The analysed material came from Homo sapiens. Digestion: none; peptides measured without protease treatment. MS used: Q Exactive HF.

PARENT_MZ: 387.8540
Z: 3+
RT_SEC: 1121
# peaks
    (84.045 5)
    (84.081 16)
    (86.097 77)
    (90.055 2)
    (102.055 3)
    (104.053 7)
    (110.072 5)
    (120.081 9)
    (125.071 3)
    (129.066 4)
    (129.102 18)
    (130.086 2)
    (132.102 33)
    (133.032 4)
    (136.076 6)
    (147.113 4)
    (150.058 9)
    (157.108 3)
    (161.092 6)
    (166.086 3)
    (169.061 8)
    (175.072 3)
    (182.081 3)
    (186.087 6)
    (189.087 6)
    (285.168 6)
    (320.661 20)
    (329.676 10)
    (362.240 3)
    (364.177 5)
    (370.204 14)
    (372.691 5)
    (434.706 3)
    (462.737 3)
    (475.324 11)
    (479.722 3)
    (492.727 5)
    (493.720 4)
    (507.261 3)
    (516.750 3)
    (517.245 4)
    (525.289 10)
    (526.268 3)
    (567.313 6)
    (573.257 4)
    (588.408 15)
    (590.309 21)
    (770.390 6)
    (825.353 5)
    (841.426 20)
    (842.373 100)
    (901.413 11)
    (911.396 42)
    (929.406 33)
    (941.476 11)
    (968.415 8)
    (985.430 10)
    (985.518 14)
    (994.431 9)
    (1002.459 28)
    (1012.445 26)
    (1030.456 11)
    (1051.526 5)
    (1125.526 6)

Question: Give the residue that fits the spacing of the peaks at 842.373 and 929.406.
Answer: Gap 87.033: serine (S), residue mass 87.032.

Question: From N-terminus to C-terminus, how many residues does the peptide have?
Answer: Its length is 10 residues.

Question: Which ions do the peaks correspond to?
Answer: 132.102: y1 +L; 525.289: b4; 320.661: b5^2+ +D; 364.177: b6^2+ +S; 842.373: b7 +D; 929.406: b8 +S; 1030.456: b9 +T; 825.353: b7-NH3; 911.396: b8-H2O; 1012.445: b9-H2O; 901.413: a8; 1002.459: a9; 161.092: ST-CO internal; 189.087: ST internal; 86.097: immonium L/I

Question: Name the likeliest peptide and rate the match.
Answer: RPRDDSDSTL
Certainty: 99%